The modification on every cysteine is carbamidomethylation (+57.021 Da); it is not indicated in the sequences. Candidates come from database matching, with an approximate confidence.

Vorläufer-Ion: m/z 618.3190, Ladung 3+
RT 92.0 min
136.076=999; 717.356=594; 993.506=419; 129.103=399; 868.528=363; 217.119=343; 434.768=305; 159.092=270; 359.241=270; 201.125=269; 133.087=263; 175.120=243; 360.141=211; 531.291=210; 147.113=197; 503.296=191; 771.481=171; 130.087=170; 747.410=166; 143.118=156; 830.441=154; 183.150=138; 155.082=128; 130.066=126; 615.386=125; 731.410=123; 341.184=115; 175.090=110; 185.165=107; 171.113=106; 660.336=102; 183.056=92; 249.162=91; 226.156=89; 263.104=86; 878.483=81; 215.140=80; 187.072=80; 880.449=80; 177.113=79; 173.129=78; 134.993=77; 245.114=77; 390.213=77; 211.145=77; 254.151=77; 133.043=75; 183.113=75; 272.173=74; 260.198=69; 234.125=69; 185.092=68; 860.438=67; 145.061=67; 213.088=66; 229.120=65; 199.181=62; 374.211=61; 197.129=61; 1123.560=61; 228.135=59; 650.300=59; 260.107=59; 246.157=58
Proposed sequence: AMGINYPIYLGEGDIAR (0.99)
Modifications: none
Elemental formula: C83H129N21O25S
Calculated monoisotopic mass: 1851.9189 Da
Error: +8.8 ppm
Intensity explained: 34%
Bond coverage: 10 of 16
From protein: Similar to thioredoxin-like protein (tlpA, Q1PWV9)
Location: 108-124
Precursor neutral mass: 1851.935 Da
Peaks accounted for: 136.076 = imm(Y), 175.090 = a2, 175.120 = y1, 246.157 = y2, 260.107 = b3, 359.241 = y3, 374.211 = int YPI, 531.291 = y5, 650.300 = b6, 660.336 = y6, 717.356 = y7, 830.441 = y8, 860.438 = b8, 993.506 = y9

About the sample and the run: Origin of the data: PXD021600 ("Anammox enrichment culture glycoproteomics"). The study covers Candidatus Kuenenia stuttgartensis and Candidatus Brocadia sapporoensis. Bead-beating lysis, TCA precipitation, reduction/alkylation, trypsin digestion, HLB desalting, optional ZIC glycopeptide enrichment or in-gel digestion; nanoLC C18 on Q Exactive Plus, DDA top10 (MS2 17K or 140K resolution). Experimental condition: material: enrichment culture biomass. Proteolysis was carried out with trypsin. Fragmentation was carried out by HCD.